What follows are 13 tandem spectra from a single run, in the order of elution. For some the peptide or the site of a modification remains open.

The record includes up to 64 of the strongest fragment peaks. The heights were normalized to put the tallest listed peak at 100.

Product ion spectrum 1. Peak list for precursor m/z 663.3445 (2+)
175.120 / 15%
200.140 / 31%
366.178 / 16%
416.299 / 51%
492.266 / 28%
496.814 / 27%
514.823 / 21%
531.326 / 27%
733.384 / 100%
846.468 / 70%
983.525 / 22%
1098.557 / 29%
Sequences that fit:
#1 NIDHLSDDKLR (99%)
PTMs: none
Mass error: +0.7 ppm
Explained intensity: 89%
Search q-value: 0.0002
Taxon: Mus musculus
Neutral mass: 1324.674 Da
Fragment assignments: 175.120 is y1; 200.140 is a2; 366.178 is IDH internal; 416.299 is y3; 492.266 is y8(2+); 531.326 is y4; 733.384 is y6; 846.468 is y7; 983.525 is y8; 1098.557 is y9

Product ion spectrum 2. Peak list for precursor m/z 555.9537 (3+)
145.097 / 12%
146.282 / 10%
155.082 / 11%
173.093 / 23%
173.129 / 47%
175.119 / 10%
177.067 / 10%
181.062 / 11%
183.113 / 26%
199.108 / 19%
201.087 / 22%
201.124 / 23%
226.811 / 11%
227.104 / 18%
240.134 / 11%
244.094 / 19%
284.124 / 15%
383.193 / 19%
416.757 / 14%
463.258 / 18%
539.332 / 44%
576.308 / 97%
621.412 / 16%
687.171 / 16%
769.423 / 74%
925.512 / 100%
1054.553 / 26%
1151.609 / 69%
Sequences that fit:
#1 VTAENPEGVTEHK[+27.9949]VK (40%)
Neutral mass: 1664.839 Da
Fragment assignments: 145.097 is TA-28 internal; 155.082 is TA-18 internal; 173.093 is TA internal; 173.129 is a2; 183.113 is b2-18; 199.108 is PE-28 internal; 201.087 is AE internal; 201.124 is b2; 227.104 is PE internal; 244.094 is EN internal; 284.124 is PEG internal; 383.193 is b4-18; 463.258 is y8(2+); 539.332 is y4; 576.308 is y10(2+); 769.423 is y6; 925.512 is y8; 1054.553 is y9; 1151.609 is y10

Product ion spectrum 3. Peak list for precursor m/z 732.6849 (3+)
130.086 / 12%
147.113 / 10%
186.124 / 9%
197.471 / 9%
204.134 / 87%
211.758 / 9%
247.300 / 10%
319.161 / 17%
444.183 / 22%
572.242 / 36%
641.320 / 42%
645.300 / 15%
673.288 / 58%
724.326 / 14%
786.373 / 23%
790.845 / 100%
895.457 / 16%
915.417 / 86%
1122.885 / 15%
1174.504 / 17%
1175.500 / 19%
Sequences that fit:
#1 [+57.0215]-RDDQTLESGDKYDIIADGK (70%)
Neutral mass: 2195.033 Da
Fragment assignments: 130.086 is y1-17; 147.113 is y1; 186.124 is y2-18; 204.134 is y2; 319.161 is y3; 444.183 is b3; 572.242 is b4; 641.320 is y12(2+); 645.300 is a5; 673.288 is b5; 724.326 is b12-18(2+); 786.373 is b6; 790.845 is b13(2+); 915.417 is b7; 1174.504 is b10; 1175.500 is b10 iso1

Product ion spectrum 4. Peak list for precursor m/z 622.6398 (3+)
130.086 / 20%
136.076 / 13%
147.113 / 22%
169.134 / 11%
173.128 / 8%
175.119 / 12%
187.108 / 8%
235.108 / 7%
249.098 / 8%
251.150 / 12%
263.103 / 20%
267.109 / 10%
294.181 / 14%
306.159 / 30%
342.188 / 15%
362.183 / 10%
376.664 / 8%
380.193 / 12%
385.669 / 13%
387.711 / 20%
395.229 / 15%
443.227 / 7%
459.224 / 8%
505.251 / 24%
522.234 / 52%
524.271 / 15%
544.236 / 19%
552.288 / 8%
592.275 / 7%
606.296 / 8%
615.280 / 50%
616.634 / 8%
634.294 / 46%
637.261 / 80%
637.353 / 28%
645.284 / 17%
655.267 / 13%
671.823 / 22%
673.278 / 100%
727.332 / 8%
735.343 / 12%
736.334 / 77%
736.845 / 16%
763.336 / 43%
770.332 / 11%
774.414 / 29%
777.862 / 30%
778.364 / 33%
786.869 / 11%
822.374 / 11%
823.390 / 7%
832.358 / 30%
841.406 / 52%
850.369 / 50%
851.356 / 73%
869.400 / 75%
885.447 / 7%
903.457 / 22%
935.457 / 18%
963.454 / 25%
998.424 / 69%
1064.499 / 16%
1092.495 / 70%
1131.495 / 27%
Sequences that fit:
#1 KAYATITNNC[+47.9847]TKNTFK (35%)
Neutral mass: 1864.898 Da
Fragment assignments: 130.086 is y1-17; 136.076 is Imm-Y; 147.113 is y1; 294.181 is y2; 395.229 is y3; 443.227 is ITNN internal; 615.280 is b11(2+); 616.634 is parent-18(3+); 777.862 is b14-18(2+); 778.364 is b14-18(2+) iso1; 786.869 is b14(2+)

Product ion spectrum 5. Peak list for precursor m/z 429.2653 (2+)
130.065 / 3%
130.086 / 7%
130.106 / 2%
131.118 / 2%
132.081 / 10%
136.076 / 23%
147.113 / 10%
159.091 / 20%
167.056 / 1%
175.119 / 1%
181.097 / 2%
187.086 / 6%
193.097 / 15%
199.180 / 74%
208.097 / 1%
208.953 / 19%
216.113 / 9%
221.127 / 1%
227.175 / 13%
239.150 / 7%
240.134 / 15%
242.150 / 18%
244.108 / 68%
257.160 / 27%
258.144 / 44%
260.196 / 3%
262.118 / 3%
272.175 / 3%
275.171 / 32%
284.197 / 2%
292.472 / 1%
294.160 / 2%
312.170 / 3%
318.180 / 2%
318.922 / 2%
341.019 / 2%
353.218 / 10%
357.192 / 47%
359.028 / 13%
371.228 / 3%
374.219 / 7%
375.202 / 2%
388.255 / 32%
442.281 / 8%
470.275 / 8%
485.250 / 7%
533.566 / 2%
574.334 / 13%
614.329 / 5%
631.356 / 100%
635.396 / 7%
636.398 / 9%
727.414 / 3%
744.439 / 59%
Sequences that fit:
#1 ILGWLQK (99%)
PTMs: none
Mass error: -1.2 ppm
Explained intensity: 77%
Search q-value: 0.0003
Taxon: Mus musculus
Neutral mass: 856.516 Da
Fragment assignments: 130.086 is y1-17; 147.113 is y1; 159.091 is Imm-W; 199.180 is a2; 216.113 is GW-28 internal; 227.175 is b2; 242.150 is LQ internal; 244.108 is GW internal; 257.160 is y2-18; 258.144 is y2-17; 275.171 is y2; 284.197 is b3; 357.192 is LGW internal; 371.228 is y3-17; 388.255 is y3; 442.281 is a4; 470.275 is b4; 485.250 is GWLQ internal; 574.334 is y4; 614.329 is y5-17; 631.356 is y5; 727.414 is y6-17; 744.439 is y6

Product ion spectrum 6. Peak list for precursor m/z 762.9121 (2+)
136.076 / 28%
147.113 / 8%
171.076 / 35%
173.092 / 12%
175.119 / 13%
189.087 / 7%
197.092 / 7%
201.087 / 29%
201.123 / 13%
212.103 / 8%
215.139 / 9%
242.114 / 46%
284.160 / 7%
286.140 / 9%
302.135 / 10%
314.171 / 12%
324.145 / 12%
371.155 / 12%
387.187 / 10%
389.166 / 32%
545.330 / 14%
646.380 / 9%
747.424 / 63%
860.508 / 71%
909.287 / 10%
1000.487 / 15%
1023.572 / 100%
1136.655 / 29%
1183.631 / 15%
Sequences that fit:
#1 STAELYLTTK[+27.9949]EIK (90%)
PTMs: formylation on K10
Mass error: +0.9 ppm
Explained intensity: 85%
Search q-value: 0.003
Taxon: Mus musculus
Neutral mass: 1523.810 Da
Fragment assignments: 136.076 is Imm-Y; 147.113 is y1; 171.076 is b2-18; 173.092 is TA internal; 189.087 is b2; 201.087 is AE internal; 215.139 is LT internal; 242.114 is b3-18; 286.140 is K[+27.9949]E internal; 302.135 is TAE internal; 314.171 is AEL internal; 371.155 is b4-18; 387.187 is TK[+27.9949]E internal; 389.166 is b4; 545.330 is y4; 646.380 is y5; 747.424 is y6; 860.508 is y7; 1023.572 is y8; 1136.655 is y9

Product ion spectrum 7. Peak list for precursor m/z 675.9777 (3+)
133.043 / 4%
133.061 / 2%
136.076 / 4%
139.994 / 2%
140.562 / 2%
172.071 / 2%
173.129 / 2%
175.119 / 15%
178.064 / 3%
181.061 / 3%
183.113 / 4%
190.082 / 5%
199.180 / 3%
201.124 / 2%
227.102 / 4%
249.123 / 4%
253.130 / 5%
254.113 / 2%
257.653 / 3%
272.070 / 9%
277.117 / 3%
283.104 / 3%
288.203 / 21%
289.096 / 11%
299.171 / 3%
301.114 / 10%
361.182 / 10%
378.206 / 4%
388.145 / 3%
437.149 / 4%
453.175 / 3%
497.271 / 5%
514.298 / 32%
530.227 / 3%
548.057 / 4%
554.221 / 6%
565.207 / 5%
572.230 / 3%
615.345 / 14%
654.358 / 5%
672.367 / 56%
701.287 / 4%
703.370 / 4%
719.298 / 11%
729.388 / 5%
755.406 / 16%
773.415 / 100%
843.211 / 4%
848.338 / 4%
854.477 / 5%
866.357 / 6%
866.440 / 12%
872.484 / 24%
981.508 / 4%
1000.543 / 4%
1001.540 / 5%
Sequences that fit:
#1 N[+0.9840]GQSTTFEC[+57.0215]QVTGTPEIR (90%)
#2 NGQ[+0.9840]STTFEC[+57.0215]QVTGTPEIR (5%)
The fragments leave the site open.
PTMs: deamidation on N1 and carbamidomethylation on C9
Mass error: +0.2 ppm
Explained intensity: 80%
Taxon: Mus musculus
Neutral mass: 2024.911 Da
Fragment assignments for the leading candidate: 133.043 is Imm-C(cam); 173.129 is VT-28 internal; 175.119 is y1; 183.113 is VT-18 internal; 201.124 is VT internal; 227.102 is PE internal; 249.123 is TF internal; 257.653 is y4(2+); 277.117 is FE internal; 283.104 is b3-18; 288.203 is y2; 289.096 is C[+57.0215]Q internal; 299.171 is y5-18(2+); 301.114 is b3; 378.206 is y7-18(2+); 388.145 is b4; 437.149 is FEC[+57.0215] internal; 497.271 is y4-17; 514.298 is y4; 565.207 is FEC[+57.0215]Q internal; 572.230 is b6-18; 615.345 is y5; 654.358 is y6-18; 672.367 is y6; 719.298 is b7-18; 755.406 is y7-18; 773.415 is y7; 848.338 is b8-18; 854.477 is y8-18; 866.357 is b8; 872.484 is y8; 1000.543 is y9; 1001.540 is y9 iso1

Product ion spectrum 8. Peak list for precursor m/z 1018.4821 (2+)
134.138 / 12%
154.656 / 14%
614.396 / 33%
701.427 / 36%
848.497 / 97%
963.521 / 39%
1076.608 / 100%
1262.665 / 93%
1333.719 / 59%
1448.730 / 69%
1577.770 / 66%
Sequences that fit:
#1 SGEGQEDAGELDFSGLLK[+27.9949]R (90%)
PTMs: formylation on K18
Mass error: +0.1 ppm
Explained intensity: 96%
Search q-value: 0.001
Taxon: Mus musculus
Neutral mass: 2034.950 Da
Fragment assignments: 614.396 is y5; 701.427 is y6; 848.497 is y7; 963.521 is y8; 1076.608 is y9; 1262.665 is y11; 1333.719 is y12; 1448.730 is y13; 1577.770 is y14

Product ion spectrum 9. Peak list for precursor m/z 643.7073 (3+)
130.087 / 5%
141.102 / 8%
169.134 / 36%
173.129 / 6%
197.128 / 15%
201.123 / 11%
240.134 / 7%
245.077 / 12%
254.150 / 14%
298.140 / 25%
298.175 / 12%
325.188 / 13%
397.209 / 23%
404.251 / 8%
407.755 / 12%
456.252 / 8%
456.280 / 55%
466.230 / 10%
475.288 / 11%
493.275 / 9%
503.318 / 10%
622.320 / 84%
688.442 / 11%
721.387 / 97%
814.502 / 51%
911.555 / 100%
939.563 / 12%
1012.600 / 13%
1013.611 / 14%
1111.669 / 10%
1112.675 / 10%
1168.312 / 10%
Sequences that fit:
#1 [+57.0215]-VPAPAEVPVTPPTLVSGLK (75%)
Neutral mass: 1928.100 Da
Fragment assignments: 130.087 is y1-17; 169.134 is VP-28 internal; 173.129 is VT-28 internal; 197.128 is VP internal; 201.123 is VT internal; 240.134 is APA internal; 254.150 is b2; 298.140 is PAE internal; 298.175 is PVT internal; 325.188 is b3; 397.209 is PAEV internal; 404.251 is y4; 407.755 is y8(2+); 456.280 is y9(2+); 466.230 is PAPAE internal; 493.275 is b5; 503.318 is y5; 622.320 is b6; 721.387 is b7; 814.502 is y8; 911.555 is y9; 1012.600 is y10; 1013.611 is y10 iso1; 1111.669 is y11; 1112.675 is y11 iso1

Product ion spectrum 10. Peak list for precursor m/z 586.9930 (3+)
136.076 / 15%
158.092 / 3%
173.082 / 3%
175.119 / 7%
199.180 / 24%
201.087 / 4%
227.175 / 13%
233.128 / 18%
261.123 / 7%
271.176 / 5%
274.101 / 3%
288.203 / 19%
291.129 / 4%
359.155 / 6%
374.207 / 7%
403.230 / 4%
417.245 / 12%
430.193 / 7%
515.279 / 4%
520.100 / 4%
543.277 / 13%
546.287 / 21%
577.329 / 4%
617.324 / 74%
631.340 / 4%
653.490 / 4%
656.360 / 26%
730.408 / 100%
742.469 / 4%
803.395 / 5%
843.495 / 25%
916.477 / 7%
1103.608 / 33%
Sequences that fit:
#1 ILASDK[+27.9949]PYILAEELR (90%)
PTMs: formylation on K6
Mass error: +0.5 ppm
Explained intensity: 90%
Taxon: Mus musculus
Neutral mass: 1757.957 Da
Fragment assignments: 136.076 is Imm-Y; 158.092 is y1-17; 175.119 is y1; 199.180 is a2; 201.087 is AE internal; 227.175 is b2; 233.128 is PY-28 internal; 261.123 is PY internal; 271.176 is y2-17; 274.101 is ASD internal; 288.203 is y2; 359.155 is SDK[+27.9949] internal; 374.207 is PYI internal; 417.245 is y3; 430.193 is ASDK[+27.9949] internal; 515.279 is b9(2+); 546.287 is y4; 617.324 is y5; 656.360 is b6; 730.408 is y6; 843.495 is y7; 916.477 is b8; 1103.608 is y9

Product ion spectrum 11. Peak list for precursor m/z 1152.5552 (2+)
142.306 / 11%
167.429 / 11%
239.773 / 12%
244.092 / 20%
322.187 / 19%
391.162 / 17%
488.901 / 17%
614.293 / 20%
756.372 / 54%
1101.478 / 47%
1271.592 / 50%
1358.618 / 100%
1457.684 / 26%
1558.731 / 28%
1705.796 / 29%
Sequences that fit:
#1 ILENEFTVSGLTEDAAYEFR (90%)
PTMs: none
Mass error: +0.0 ppm
Explained intensity: 89%
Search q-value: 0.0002
Taxon: Mus musculus
Neutral mass: 2303.096 Da
Fragment assignments: 244.092 is EN internal; 322.187 is y2; 391.162 is NEF internal; 614.293 is y4; 756.372 is y6; 1101.478 is y9; 1271.592 is y11; 1358.618 is y12; 1457.684 is y13; 1558.731 is y14; 1705.796 is y15

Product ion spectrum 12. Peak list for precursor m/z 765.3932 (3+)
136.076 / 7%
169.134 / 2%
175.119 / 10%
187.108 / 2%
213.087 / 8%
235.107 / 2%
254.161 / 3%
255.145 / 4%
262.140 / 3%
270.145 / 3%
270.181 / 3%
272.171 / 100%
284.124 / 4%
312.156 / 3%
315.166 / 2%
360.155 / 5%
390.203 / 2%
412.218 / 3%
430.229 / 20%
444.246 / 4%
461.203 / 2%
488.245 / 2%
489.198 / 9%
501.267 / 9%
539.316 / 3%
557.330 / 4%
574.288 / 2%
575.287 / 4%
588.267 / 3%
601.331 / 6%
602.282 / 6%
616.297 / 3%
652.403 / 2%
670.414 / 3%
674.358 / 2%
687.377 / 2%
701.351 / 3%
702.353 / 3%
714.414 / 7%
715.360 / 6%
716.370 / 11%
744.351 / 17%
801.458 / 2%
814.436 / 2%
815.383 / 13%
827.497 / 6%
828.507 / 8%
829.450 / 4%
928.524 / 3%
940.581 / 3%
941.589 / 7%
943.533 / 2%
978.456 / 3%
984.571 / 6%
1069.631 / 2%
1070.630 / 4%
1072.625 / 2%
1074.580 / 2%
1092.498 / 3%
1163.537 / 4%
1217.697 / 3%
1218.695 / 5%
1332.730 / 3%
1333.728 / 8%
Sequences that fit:
#1 SSLK[+27.9949]LLSNLFANYAGADAPADK (85%)
PTMs: formylation on K4
Mass error: -0.5 ppm
Explained intensity: 30%
Taxon: Mus musculus
Neutral mass: 2293.158 Da
Fragment assignments: 136.076 is Imm-Y; 262.140 is y2; 270.145 is b3-18; 284.124 is DAP internal; 315.166 is y3-18; 412.218 is y4-18; 430.229 is y4; 444.246 is b4; 501.267 is y5; 539.316 is b5-18; 557.330 is b5; 616.297 is y6; 652.403 is b6-18; 670.414 is b6; 744.351 is y8; 815.383 is y9; 978.456 is y10; 984.571 is b9; 1092.498 is y11; 1163.537 is y12

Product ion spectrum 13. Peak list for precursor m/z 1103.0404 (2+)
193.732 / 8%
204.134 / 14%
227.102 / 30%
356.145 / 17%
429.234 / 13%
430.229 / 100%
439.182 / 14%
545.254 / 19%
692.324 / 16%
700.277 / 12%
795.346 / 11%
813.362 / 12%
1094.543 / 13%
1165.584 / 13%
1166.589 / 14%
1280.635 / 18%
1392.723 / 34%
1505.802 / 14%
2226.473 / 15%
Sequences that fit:
#1 GADPEETILNAFK[+27.9949]VFDPEGK (40%)
Neutral mass: 2204.066 Da
Fragment assignments: 204.134 is y2; 227.102 is PE internal; 356.145 is PEE internal; 430.229 is y4; 545.254 is y5; 692.324 is y6; 700.277 is b7; 795.346 is b8-18; 813.362 is b8; 1094.543 is y9; 1165.584 is y10; 1166.589 is y10 iso1; 1392.723 is y12; 1505.802 is y13

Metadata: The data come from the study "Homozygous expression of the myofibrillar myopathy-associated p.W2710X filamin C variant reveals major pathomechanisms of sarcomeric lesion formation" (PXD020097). Species: Mus musculus. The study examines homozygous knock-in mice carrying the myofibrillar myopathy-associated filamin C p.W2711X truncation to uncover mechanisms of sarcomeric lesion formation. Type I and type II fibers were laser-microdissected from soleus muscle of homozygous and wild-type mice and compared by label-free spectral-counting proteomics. Sample details: material: soleus muscle fiber sarcoplasm, laser-microdissected; extract: tryptic digest. Digestion: trypsin. The peptides were measured on Q Exactive.